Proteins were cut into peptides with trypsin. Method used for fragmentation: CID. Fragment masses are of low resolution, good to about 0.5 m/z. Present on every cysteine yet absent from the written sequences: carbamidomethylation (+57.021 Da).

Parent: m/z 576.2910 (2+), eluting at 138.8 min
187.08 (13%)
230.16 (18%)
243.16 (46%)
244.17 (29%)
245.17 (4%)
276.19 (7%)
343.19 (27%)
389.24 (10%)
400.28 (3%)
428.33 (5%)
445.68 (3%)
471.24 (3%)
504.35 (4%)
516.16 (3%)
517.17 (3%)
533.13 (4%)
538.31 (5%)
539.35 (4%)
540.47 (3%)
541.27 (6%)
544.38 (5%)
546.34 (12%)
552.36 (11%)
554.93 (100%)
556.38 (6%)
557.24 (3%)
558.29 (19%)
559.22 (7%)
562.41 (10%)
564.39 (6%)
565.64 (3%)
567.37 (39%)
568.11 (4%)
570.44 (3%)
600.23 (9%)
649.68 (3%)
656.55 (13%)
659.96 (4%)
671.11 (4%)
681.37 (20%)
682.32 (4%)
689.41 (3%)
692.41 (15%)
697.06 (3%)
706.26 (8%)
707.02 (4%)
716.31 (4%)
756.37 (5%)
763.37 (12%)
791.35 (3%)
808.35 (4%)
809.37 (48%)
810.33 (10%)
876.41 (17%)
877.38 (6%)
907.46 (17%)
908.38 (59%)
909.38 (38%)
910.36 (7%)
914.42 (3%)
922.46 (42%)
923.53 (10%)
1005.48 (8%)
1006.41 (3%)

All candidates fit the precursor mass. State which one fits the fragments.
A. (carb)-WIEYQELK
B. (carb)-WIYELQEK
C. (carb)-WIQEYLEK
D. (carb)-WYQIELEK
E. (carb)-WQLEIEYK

C
Matches (b and y ions) = 8 for A, 8 for B, 13 for C, 7 for D and 8 for E.

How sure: high
Explained peaks: b1 230.16; y2 276.19; b2 343.19; y3 389.24; b3 471.24; y4 552.36; parent-H2O++ 567.37; b4 600.23; y5 681.37; y5 M+1 682.32; b5 763.37; y6-H2O 791.35; y6 809.37; y6 M+1 810.33; b6 876.41; b6 M+1 877.38; y7 922.46; y7 M+1 923.53; b7 1005.48; b7 M+1 1006.41